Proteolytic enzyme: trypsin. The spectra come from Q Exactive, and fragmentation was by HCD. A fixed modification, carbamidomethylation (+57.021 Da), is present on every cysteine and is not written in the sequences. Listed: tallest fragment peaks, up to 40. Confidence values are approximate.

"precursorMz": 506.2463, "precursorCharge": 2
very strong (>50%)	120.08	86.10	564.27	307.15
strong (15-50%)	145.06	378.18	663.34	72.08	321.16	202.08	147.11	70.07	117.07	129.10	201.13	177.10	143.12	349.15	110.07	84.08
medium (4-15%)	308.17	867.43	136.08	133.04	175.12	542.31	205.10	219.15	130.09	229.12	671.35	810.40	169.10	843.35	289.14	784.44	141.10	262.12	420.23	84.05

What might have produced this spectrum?
SGGFVWACK (prob. 0.99)

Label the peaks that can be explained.
immonium V (72.08), immonium K-NH3 (84.08), a2 (117.07), immonium F (120.08), y1-H2O (129.10), y1-NH3 (130.09), immonium C(cam) (133.04), b2 (145.06), y1 (147.11), internal GF-CO (177.10), b3 (202.08), internal GF (205.10), internal GGF (262.12), y2 (307.15), a4 (321.16), b4 (349.15), y3 (378.18), y4 (564.27), y5 (663.34), y7 (867.43)

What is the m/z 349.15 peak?
It is b4 at m/z 349.15: the first 4 residues (SGGF), charge 1+.

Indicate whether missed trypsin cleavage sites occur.
No site was missed.

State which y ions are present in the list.
y1, y2, y3, y4, y5 and y7.

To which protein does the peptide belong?
Isocitrate dehydrogenase [NADP], mitochondrial (IDH2, P48735), residues 301 to 309.